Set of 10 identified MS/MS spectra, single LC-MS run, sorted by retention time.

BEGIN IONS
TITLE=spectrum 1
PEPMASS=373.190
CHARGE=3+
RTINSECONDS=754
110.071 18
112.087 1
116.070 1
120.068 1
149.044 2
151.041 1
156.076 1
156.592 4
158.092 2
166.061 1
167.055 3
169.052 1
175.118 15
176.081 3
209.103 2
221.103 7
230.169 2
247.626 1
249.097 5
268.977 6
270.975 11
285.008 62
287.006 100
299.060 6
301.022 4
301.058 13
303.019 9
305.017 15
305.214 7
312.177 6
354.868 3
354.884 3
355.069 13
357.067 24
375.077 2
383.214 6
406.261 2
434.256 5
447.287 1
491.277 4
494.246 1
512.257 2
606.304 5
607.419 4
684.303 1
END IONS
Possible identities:
#1 [TMTpro]-EGDEAHR (0.99)
PTMs: a TMTpro tag on the N-terminus | Matched intensity: 20% | Cleavages seen: 6 of 6 | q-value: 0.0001 | Protein: Coiled-coil domain-containing protein 50 (Ccdc50, Q810U5) | Protein positions: 250-256 | Neutral mass: 1116.548 Da
Peak identities:
- 110.07: imm(H)
- 112.09: imm(R-NH3)
- 156.59: y2++
- 158.09: y1-NH3+
- 175.12: y1+
- 247.63: y4-H2O++
- 305.21: tag ion
- 312.18: y2+
- 383.21: y3+
- 406.26: a1+
- 434.26: b1+
- 491.28: b2+
- 494.25: y4-H2O+
- 512.26: y4+
- 606.30: b3+
- 684.30: y6+

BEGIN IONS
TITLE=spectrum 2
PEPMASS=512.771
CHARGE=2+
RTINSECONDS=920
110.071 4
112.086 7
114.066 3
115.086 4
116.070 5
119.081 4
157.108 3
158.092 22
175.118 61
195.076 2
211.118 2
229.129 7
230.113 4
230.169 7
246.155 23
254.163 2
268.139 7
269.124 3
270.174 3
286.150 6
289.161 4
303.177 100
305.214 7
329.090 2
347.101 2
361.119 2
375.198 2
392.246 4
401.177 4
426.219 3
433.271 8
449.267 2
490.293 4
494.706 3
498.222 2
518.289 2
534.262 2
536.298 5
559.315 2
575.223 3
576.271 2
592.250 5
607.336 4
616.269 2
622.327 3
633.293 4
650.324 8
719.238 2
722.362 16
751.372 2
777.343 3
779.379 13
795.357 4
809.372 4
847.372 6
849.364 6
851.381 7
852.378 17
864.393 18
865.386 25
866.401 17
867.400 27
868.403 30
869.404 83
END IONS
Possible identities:
#1 [TMTpro]-SGSADGAR (0.99)
PTMs: a TMTpro tag on the N-terminus | Matched intensity: 45% | Cleavages seen: 7 of 7 | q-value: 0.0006 | Protein: Proline and serine-rich protein 2 (Proser2, Q8C5R2) | Protein positions: 325-332 | Neutral mass: 1023.527 Da
Peak identities:
- 112.09: imm(R-NH3)
- 157.11: y1-H2O+
- 158.09: y1-NH3+
- 175.12: y1+
- 229.13: y2-NH3+
- 246.16: y2+
- 286.15: y3-NH3+
- 303.18: y3+
- 305.21: tag ion
- 392.25: b1+
- 401.18: y4-NH3+
- 449.27: b2+
- 518.29: b3-H2O+
- 536.30: b3+
- 576.27: y6+
- 607.34: b4+
- 616.27: y7-NH3+
- 633.29: y7+
- 722.36: b5+
- 779.38: b6+

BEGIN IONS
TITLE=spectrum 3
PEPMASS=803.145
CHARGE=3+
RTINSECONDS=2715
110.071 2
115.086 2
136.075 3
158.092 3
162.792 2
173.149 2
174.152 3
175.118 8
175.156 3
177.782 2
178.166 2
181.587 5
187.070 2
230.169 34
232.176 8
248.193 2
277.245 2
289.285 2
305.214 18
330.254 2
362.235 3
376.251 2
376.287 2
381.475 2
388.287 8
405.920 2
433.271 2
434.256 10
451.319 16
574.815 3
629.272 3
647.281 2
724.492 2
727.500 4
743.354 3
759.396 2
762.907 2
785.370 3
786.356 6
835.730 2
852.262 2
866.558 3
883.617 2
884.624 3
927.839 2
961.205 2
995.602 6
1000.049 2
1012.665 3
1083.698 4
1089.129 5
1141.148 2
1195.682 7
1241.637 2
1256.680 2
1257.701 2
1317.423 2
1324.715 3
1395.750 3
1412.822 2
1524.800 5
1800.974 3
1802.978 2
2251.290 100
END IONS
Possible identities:
#1 [TMTpro]-EK[TMTpro]EAEEAEK[TMTpro]K[TMTpro] (0.99)
PTMs: a TMTpro tag on the N-terminus, a TMTpro tag on K2, a TMTpro tag on K9 and a TMTpro tag on K10 | Matched intensity: 24% | Cleavages seen: 8 of 9 | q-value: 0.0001 | Protein: RWD domain-containing protein 1 (Rwdd1, Q9CQK7) | Protein positions: 130-139 | Neutral mass: 2406.413 Da
Peak identities:
- 305.21: tag ion
- 434.26: b1+
- 451.32: y1+
- 762.91: b8++
- 866.56: b2+
- 883.62: y2+
- 995.60: b3+
- 1012.67: y3+
- 1083.70: y4+
- 1195.68: b5+
- 1324.72: b6+
- 1395.75: b7+
- 1412.82: y7+
- 1524.80: b8+

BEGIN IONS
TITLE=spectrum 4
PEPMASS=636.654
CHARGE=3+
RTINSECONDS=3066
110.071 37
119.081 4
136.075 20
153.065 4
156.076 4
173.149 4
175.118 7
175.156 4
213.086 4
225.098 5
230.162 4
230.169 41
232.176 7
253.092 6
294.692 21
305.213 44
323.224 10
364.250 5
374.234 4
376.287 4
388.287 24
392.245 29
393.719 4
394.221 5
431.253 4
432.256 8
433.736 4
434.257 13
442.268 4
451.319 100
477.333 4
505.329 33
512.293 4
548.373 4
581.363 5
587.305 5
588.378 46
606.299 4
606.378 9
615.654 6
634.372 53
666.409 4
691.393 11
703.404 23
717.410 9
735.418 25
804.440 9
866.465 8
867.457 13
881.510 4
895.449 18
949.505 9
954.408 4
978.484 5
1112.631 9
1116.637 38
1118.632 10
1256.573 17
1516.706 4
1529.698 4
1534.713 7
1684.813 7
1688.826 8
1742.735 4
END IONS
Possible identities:
#1 [TMTpro]-SLETC[Carbamidomethyl]M[Oxidation]YDHK[TMTpro] (0.99)
PTMs: a TMTpro tag on the N-terminus, carbamidomethylation on C5, oxidation on M6 and a TMTpro tag on K10 | Matched intensity: 64% | Cleavages seen: 9 of 9 | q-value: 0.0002 | Protein: Cytoplasmic dynein 1 heavy chain 1 (Dync1h1, Q9JHU4) | Protein positions: 861-870 | Neutral mass: 1906.940 Da
Peak identities:
- 110.07: imm(H)
- 136.08: imm(Y)
- 225.10: int DH-CO
- 253.09: int DH
- 294.69: y2++
- 305.21: tag ion
- 364.25: a1+
- 392.25: b1+
- 433.74: y4++
- 451.32: y1+
- 477.33: a2+
- 505.33: b2+
- 588.38: y2+
- 606.38: a3+
- 634.37: b3+
- 703.40: y3+
- 717.41: b4-H2O+
- 735.42: b4+
- 866.47: y4+
- 867.46: a5+
- 895.45: b5+
- 949.51: y5-CH4SO+
- 978.48: b6-CH4SO+
- 1256.57: y7-H2O+
- 1516.71: y9+

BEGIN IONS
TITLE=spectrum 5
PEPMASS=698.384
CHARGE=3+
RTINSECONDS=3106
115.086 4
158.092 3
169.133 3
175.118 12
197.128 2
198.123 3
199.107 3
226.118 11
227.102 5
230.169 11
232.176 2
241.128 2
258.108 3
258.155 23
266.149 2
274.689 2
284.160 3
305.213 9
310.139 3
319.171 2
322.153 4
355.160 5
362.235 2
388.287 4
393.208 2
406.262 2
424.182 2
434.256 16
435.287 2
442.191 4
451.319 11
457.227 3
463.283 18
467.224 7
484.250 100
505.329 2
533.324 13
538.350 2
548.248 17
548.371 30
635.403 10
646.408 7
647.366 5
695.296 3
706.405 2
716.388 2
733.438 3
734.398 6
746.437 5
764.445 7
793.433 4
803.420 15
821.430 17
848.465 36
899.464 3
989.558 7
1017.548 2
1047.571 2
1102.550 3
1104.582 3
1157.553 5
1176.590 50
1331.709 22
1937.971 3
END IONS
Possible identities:
#1 [TMTpro]-GTPSSSPVSPQESPK[TMTpro] (0.99)
PTMs: a TMTpro tag on the N-terminus and a TMTpro tag on K15 | Matched intensity: 30% | Cleavages seen: 11 of 14 | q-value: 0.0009 | Protein: Sorbin and SH3 domain-containing protein 1 (Sorbs1, Q62417) | Protein positions: 50-64 | Neutral mass: 2092.130 Da
Peak identities:
- 266.15: int SPV-H2O
- 274.69: y2++
- 284.16: int SPV
- 305.21: tag ion
- 355.16: int PQE
- 362.24: b1+
- 435.29: a2+
- 442.19: int SPQE
- 451.32: y1+
- 463.28: b2+
- 548.37: y2+
- 635.40: y3+
- 647.37: b4+
- 706.41: a5+
- 716.39: b5-H2O+
- 734.40: b5+
- 746.44: y4-H2O+
- 764.45: y4+
- 793.43: a6+
- 803.42: b6-H2O+
- 821.43: b6+
- 989.56: y6+
- 1017.55: b8+
- 1104.58: b9+

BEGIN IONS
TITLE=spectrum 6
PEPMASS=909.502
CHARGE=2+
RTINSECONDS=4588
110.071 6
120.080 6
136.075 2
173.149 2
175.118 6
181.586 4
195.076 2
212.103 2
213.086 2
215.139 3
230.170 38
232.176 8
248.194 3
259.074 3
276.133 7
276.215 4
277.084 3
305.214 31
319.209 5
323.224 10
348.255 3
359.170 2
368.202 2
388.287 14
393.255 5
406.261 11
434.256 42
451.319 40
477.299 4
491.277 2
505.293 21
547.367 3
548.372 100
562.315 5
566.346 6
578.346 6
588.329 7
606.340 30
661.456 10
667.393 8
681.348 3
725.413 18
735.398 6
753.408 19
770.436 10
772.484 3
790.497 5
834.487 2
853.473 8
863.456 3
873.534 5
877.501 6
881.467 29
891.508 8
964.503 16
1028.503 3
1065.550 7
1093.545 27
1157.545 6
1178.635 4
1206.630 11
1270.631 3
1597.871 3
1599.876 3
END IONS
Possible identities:
#1 [TMTpro]-EATFQM[Oxidation]ELPK[TMTpro] (0.99)
PTMs: a TMTpro tag on the N-terminus, oxidation on M6 and a TMTpro tag on K10 | Matched intensity: 72% | Cleavages seen: 9 of 9 | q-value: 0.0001 | Protein: Inter-alpha-trypsin inhibitor heavy chain H4 (ITIH4, Q3T052) | Protein positions: 67-76 | Neutral mass: 1816.989 Da
Peak identities:
- 120.08: imm(F)
- 259.07: int M[Oxidation]E-H2O
- 276.13: int FQ
- 277.08: int M[Oxidation]E
- 305.21: tag ion
- 406.26: a1+
- 434.26: b1+
- 451.32: y1+
- 477.30: a2+
- 505.29: b2+
- 548.37: y2+
- 578.35: a3+
- 588.33: b3-H2O+
- 606.34: b3+
- 661.46: y3+
- 725.41: a4+
- 735.40: b4-H2O+
- 753.41: b4+
- 772.48: y4-H2O+
- 790.50: y4+
- 853.47: a5+
- 863.46: b5-H2O+
- 873.53: y5-CH4SO+
- 877.50: precursor-CH4SO++
- 881.47: b5+
- 964.50: b6-CH4SO+
- 1028.50: b6+
- 1093.55: b7-CH4SO+
- 1157.55: b7+
- 1206.63: b8-CH4SO+
- 1270.63: b8+

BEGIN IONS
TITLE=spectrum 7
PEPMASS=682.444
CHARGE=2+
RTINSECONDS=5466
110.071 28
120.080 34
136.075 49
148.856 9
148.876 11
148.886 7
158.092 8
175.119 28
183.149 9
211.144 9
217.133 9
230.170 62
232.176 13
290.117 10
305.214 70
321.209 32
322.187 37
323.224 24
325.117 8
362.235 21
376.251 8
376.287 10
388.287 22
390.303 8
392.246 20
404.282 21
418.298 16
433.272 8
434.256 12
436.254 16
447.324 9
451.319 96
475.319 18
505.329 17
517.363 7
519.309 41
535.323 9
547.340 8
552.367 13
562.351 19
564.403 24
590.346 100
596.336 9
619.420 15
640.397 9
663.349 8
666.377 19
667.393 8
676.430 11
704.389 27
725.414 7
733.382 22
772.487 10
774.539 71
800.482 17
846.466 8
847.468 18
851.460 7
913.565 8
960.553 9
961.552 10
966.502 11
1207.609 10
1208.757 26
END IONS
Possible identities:
#1 [TMTpro]-GLDPLLK[TMTpro] (0.95)
PTMs: a TMTpro tag on the N-terminus and a TMTpro tag on K7 | Matched intensity: 35% | Cleavages seen: 5 of 6 | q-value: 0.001 | Protein: DNA excision repair protein ERCC-5 (Ercc5, P35689) | Protein positions: 884-890 | Neutral mass: 1362.873 Da
Peak identities:
- 305.21: tag ion
- 362.24: b1+
- 447.32: a2+
- 451.32: y1+
- 475.32: b2+
- 562.35: a3+
- 564.40: y2+
- 590.35: b3+
- 772.49: a5+
- 774.54: y4+
- 800.48: b5+
- 913.57: b6+

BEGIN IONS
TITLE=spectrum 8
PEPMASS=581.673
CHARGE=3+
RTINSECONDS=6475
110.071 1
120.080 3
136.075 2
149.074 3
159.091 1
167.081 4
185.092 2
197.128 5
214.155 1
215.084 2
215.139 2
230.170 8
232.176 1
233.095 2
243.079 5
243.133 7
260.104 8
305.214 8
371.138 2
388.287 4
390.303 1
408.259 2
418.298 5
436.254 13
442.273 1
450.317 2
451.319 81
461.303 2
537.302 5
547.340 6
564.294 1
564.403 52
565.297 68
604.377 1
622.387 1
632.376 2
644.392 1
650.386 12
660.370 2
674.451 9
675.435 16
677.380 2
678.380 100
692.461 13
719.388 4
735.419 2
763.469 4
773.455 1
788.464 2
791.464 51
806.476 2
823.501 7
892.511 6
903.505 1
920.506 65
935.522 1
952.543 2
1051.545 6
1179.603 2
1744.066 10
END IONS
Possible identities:
#1 [TMTpro]-MEILEMQLK[TMTpro] (0.99)
PTMs: a TMTpro tag on the N-terminus and a TMTpro tag on K9 | Matched intensity: 86% | Cleavages seen: 8 of 8 | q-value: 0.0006 | Protein: Tropomyosin alpha-4 chain (Tpm4, Q6IRU2) | Protein positions: 105-113 | Neutral mass: 1741.997 Da
Peak identities:
- 215.14: int EI-CO
- 243.13: int EI
- 260.10: int MQ
- 305.21: tag ion
- 408.26: a1+
- 436.25: b1+
- 451.32: y1+
- 537.30: a2+
- 564.40: y2+
- 565.30: b2+
- 650.39: a3+
- 660.37: b3-H2O+
- 674.45: y3-H2O+
- 675.44: y3-NH3+
- 678.38: b3+
- 692.46: y3+
- 763.47: a4+
- 773.46: b4-H2O+
- 791.46: b4+
- 806.48: y4-NH3+
- 823.50: y4+
- 892.51: a5+
- 920.51: b5+
- 935.52: y5-NH3+
- 952.54: y5+
- 1051.55: b6+
- 1179.60: b7+

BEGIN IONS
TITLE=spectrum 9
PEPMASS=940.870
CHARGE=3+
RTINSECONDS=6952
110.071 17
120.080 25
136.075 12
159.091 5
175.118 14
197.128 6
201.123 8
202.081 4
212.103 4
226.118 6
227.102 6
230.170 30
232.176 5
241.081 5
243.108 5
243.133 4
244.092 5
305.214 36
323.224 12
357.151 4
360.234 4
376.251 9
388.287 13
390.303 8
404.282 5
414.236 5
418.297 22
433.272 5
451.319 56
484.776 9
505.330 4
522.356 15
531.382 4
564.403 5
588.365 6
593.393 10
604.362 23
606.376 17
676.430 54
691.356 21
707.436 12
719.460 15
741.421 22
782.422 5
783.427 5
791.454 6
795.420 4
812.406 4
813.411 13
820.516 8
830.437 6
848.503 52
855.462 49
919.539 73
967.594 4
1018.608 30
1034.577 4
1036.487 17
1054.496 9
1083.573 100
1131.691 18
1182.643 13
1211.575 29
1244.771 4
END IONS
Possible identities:
#1 [TMTpro]-ISTLEAVLISNNQVGSVDPQK[TMTpro] (0.99)
PTMs: a TMTpro tag on the N-terminus and a TMTpro tag on K21 | Matched intensity: 41% | Cleavages seen: 13 of 20 | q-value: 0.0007 | Protein: Leucine-rich repeat-containing protein 40 (Lrrc40, Q9CRC8) | Protein positions: 517-537 | Neutral mass: 2819.588 Da
Peak identities:
- 305.21: tag ion
- 357.15: int NNQ
- 390.30: a1+
- 418.30: b1+
- 451.32: y1+
- 505.33: b2+
- 588.37: b3-H2O+
- 606.38: b3+
- 676.43: y3+
- 719.46: b4+
- 791.45: y4+
- 848.50: b5+
- 919.54: b6+
- 1018.61: b7+
- 1034.58: y7+
- 1131.69: b8+
- 1244.77: b9+
Likely interfering peptide: [TMTpro]-LGEHNIDVLEGNEQFINAAK[TMTpro] (3+, m/z 940.51): y2+ 522.36, y3+ 593.39, b3+ 604.36, y4+ 707.44, b4+ 741.42, y5+ 820.52, b5+ 855.46, b7+ 1083.57, b8+ 1182.64

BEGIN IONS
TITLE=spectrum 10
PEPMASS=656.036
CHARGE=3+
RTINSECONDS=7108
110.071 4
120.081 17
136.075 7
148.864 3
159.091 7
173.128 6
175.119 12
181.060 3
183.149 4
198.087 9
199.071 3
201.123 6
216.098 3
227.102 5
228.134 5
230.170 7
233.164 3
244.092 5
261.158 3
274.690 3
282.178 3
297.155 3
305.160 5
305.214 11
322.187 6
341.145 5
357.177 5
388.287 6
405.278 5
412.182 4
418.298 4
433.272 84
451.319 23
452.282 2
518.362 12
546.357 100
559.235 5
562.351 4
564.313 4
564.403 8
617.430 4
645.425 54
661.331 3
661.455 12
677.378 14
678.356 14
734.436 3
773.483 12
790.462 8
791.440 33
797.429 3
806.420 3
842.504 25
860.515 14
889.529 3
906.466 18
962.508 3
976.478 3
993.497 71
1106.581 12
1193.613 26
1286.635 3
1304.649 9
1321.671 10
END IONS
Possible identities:
#1 [TMTpro]-QIVQSISDLNEIFR (0.99)
PTMs: a TMTpro tag on the N-terminus | Matched intensity: 78% | Cleavages seen: 12 of 13 | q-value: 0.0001 | Protein: Syntaxin-16 (Stx16, Q8BVI5) | Protein positions: 243-256 | Neutral mass: 1965.086 Da
Peak identities:
- 120.08: imm(F)
- 173.13: int SI-CO
- 175.12: y1+
- 198.09: int QS-H2O
- 201.12: int SI
- 216.10: int QS
- 228.13: int VQ
- 233.16: int IF-CO
- 244.09: int NE
- 261.16: int IF
- 305.16: y2-NH3+
- 305.21: tag ion
- 322.19: y2+
- 357.18: int LNE
- 405.28: a1+
- 433.27: b1+
- 518.36: a2+
- 546.36: b2+
- 564.31: y4+
- 617.43: a3+
- 645.43: b3+
- 678.36: y5+
- 773.48: b4+
- 791.44: y6+
- 842.50: b5-H2O+
- 860.52: b5+
- 906.47: y7+
- 976.48: y8-NH3+
- 993.50: y8+
- 1106.58: y9+
- 1193.61: y10+
- 1304.65: y11-NH3+
- 1321.67: y11+

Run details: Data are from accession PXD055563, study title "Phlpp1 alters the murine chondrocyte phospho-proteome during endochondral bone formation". Source species: Mus musculus. Recorded for this sample: material: chondrocytes; extract: total protein (unenriched); fraction: 12. Enzyme: trypsin. Instrument | Orbitrap Fusion Lumos.